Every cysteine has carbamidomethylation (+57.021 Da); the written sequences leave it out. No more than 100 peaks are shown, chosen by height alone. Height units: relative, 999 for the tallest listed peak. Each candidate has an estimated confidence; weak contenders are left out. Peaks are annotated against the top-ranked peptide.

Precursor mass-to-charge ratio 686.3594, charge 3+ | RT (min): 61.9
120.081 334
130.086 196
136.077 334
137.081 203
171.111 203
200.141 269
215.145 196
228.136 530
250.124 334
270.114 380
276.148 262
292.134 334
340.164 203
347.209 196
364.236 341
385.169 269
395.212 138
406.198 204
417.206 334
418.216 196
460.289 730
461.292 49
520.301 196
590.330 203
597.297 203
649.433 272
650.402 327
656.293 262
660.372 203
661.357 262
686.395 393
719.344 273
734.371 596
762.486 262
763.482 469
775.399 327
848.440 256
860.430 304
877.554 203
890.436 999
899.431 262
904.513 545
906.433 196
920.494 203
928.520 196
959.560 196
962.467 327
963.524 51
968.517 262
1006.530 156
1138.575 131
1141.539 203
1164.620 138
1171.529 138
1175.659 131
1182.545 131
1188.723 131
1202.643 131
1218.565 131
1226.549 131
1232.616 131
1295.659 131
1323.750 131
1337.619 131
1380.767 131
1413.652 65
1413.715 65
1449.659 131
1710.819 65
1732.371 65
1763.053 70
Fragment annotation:
- y3+, 347.209
- y4+, 460.289
- y6+, 660.372
- y7+, 775.399
- y8+, 890.436
- b7+, 762.486
- b9++, 520.301
- Y immonium, 136.077
- y4+ M+1, 461.292
Likeliest peptide: TAIIHLINYQDDAELATR (0.90)
Chemical formula: C90H145N25O30
Mass error: -1.2 ppm
Matched intensity: 19%
Cleavages seen: 7 of 17
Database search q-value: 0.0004
From protein: Junction plakoglobin-like isoform X1 (LOC109051502, A0A9R0A9V6)
Order not shown by the fragments: T1-I7, N8-Y9, A13-E14, A16-R18

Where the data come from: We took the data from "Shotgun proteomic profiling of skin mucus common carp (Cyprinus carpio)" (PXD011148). Sample species: Cyprinus carpio. The study examines how common carp skin mucus proteins change after exposure to the ciliate parasite Ichthyophthirius multifiliis. Fish were exposed by cohabitation with naturally infected gourami, and their skin mucus was sampled at 1 and 9 days post-exposure, alongside non-exposed controls (3 fish per group). Conditions of this sample: material: skin mucus; treatment: Ichthyophthirius multifiliis exposure by cohabitation; time: 1 day post-exposure; group: exposed 1 day. enzyme=trypsin. Spectrometer: TripleTOF 5600.